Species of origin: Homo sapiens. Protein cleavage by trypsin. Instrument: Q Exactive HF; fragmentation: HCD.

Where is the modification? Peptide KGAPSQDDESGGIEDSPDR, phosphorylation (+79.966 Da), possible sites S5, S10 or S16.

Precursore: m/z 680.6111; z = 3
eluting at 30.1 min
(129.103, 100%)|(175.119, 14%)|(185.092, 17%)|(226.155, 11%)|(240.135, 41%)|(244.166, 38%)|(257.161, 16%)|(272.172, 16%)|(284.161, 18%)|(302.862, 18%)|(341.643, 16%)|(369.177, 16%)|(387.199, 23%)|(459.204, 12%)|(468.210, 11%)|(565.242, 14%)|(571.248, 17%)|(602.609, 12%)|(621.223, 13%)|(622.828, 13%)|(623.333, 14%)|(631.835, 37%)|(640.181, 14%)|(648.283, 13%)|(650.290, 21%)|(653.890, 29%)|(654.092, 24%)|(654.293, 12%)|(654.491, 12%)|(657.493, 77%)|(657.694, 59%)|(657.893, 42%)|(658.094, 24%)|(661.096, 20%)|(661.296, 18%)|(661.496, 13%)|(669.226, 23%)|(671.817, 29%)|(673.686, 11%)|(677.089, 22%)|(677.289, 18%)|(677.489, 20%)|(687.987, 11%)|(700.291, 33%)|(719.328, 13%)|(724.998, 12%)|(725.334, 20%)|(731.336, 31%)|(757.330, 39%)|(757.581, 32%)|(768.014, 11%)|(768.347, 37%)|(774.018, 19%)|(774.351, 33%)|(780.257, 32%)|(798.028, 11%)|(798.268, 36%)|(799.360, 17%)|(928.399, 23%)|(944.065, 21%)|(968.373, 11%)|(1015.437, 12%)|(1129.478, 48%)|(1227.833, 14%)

Site: S16. Peptide: KGAPSQDDESGGIEDS(ph)PDR. The assignment to S16 agrees with y5 at 669.226, y6 at 798.268 and b12 at 1129.478, while the assignment to S10 does not. The signal assigned to y5 at 669.226, y6 at 798.268 and b12 at 1129.478 is compatible with S16 and not with S5.

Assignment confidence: 99%
Interpreted peaks:
1129.48: b12
240.14: b3-NH3
798.27: y6
700.29: y6-H3PO4
780.26: y6-H2O
387.20: y3
928.40: b9
669.23: y5
799.36: b8
571.25: y5-H3PO4
257.16: b3
565.24: b12(2+)
175.12: y1
1015.44: b10
968.37: y8